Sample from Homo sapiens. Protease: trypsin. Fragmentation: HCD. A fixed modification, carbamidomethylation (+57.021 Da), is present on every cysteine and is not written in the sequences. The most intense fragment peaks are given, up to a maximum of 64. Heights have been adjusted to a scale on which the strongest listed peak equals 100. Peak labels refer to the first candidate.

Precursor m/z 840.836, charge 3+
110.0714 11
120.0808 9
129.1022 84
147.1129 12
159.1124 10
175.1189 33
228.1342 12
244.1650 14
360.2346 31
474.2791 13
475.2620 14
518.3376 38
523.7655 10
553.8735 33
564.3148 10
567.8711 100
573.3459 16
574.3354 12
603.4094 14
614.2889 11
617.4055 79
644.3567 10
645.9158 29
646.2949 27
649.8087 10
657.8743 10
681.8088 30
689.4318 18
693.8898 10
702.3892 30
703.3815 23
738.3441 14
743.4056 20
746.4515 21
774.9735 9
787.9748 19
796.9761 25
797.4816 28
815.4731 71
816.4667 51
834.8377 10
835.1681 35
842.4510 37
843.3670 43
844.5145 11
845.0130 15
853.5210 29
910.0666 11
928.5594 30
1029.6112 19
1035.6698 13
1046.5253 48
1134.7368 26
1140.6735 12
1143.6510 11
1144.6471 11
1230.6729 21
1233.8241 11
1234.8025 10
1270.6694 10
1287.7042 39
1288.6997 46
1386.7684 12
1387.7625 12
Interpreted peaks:
| m/z | ion |
|---|---|
| 175.12 | y1 +R |
| 360.23 | y3 +GK |
| 474.28 | y4 +N |
| 573.35 | y5 +V |
| 702.39 | y6 +E |
| 815.47 | y7 +I |
| 928.56 | y8 +I |
| 1029.61 | y9 +T |
| 1143.65 | y10 +N |
| 1230.67 | y11 +S |
| 1287.70 | y12 +G |
| 644.36 | y12 2+ |
| 1386.77 | y13 +V |
| 693.89 | y13 2+ |
| 1035.67 | b9 |
| 518.34 | b9 2+ |
| 1134.74 | b10 +V |
| 567.87 | b10 2+ |
| 617.41 | b11 2+ +V |
| 645.92 | b12 2+ +G |
| 689.43 | b13 2+ +S |
| 746.45 | b14 2+ +N |
| 796.98 | b15 2+ +T |
| 853.52 | b16 2+ +I |
| 910.07 | b17 2+ +I |
| 1270.67 | y12-NH3 |
| 787.97 | b15-H2O 2+ |
| 844.51 | b16-H2O 2+ |
| 845.01 | b16-NH3 2+ |
| 834.84 | precursor-H2O 3+ |
| 835.17 | precursor-NH3 3+ |
| 797.48 | b15 2+ M+1 |
| 1144.65 | y10 M+1 |
| 1288.70 | y12 M+1 |
| 1387.76 | y13 M+1 |
ID: KIKDRLPLAVVGSNTIIEVNGKR
Confidence: firm
Formula: C111H198N34O32; Explained intensity: 60%; Cleavages seen: 13 of 22; Source protein: Septin-7 (SEPTIN7, Q16181); Location: 239-261; Protein's organism: Homo sapiens; Measured neutral mass: 2519.486 Da; Residues whose order the peaks leave open: K1-A9, G21-K22